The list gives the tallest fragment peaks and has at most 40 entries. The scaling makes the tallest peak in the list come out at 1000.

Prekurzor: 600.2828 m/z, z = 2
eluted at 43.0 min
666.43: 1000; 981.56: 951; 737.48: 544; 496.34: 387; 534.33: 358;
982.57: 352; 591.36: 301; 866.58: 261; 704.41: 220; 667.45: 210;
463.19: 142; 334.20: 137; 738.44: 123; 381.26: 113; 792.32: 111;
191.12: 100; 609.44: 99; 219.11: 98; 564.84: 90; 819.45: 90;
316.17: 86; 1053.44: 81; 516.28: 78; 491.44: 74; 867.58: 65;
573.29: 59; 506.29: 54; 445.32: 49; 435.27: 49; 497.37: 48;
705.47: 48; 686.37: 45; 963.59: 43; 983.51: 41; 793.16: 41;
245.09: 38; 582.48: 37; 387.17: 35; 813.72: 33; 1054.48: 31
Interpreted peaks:
191.12,a2
219.11,b2
316.17,b3-H2O
334.20,b3
381.26,y3
435.27,a4
445.32,b4-H2O
463.19,b4
491.44,y9++
496.34,y4
497.37,y4 M+1
506.29,a5
516.28,b5-H2O
534.33,b5
564.84,y10++
573.29,b6-H2O
609.44,y5
666.43,y6
667.45,y6 M+1
686.37,b7-H2O
704.41,b7
705.47,b7 M+1
737.48,y7
738.44,y7 M+1
819.45,b8
866.58,y8
867.58,y8 M+1
963.59,y9-H2O
981.56,y9
1053.44,b10
1054.48,b10 M+1
Shortlist:
1. AFDEAGIDYAK, probability 0.99
Calculated monoisotopic mass: 1198.5506 Da
Mass error: +0.4 ppm
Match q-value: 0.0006
Source protein: Phosphoglucosamine mutase (glmM, A0A1M6FJV8)
Location: 306-316
Species: Butyrivibrio fibrisolvens

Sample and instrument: The sample: medium: YCFA medium. Proteins were cut into peptides with trypsin. How were the ions fragmented? By CID. The fragment scans are low resolution (about ±0.5 m/z).